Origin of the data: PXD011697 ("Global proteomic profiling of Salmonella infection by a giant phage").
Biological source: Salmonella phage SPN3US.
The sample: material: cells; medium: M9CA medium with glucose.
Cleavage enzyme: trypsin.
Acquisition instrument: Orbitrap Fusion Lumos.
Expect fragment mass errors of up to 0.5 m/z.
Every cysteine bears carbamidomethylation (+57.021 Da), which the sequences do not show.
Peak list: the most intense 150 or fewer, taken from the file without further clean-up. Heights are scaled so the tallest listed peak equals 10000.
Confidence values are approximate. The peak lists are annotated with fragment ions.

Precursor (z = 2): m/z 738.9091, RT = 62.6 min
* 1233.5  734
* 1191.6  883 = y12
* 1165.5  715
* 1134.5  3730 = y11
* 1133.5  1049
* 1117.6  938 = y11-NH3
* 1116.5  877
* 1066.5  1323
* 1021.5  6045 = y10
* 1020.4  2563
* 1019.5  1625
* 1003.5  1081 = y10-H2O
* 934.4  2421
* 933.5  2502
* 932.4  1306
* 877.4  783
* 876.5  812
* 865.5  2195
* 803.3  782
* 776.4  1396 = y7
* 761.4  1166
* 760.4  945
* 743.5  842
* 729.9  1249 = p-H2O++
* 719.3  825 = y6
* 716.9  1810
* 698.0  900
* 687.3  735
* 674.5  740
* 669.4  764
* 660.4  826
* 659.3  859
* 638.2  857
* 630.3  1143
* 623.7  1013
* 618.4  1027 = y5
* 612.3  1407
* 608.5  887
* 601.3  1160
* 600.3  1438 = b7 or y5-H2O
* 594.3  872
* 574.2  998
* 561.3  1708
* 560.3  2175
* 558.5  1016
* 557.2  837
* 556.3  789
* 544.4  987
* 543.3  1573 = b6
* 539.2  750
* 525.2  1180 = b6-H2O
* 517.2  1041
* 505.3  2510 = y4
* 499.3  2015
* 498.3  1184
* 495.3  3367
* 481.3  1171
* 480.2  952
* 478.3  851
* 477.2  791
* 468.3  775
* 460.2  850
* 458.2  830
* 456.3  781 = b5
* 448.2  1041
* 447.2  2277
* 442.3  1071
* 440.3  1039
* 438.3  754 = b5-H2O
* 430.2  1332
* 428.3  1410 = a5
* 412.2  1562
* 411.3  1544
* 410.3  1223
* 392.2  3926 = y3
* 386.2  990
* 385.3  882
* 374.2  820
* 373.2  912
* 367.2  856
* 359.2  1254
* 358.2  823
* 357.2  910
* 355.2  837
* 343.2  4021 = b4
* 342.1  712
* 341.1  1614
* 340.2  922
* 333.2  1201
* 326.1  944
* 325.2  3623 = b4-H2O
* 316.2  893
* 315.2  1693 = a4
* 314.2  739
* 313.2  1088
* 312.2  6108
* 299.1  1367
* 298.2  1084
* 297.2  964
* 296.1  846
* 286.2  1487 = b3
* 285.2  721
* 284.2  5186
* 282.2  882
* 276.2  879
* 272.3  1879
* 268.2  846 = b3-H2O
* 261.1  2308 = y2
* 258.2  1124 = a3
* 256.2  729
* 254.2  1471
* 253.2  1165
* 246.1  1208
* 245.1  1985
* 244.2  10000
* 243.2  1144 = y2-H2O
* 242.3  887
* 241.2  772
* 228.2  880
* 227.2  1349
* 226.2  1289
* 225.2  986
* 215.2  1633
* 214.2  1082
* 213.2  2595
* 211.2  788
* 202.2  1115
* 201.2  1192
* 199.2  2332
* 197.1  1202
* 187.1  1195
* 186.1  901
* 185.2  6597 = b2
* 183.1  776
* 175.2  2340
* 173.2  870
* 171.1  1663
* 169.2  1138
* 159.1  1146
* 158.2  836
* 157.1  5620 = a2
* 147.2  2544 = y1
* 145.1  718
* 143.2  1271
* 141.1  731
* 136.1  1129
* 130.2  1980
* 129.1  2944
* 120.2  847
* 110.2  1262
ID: ALTGISGTGTLIMNK, probability 0.99
Mods: none | Molecular formula: C63H113N17O21S | Error: +1.3 ppm | Matched intensity: 27% | Bond coverage: 12 of 14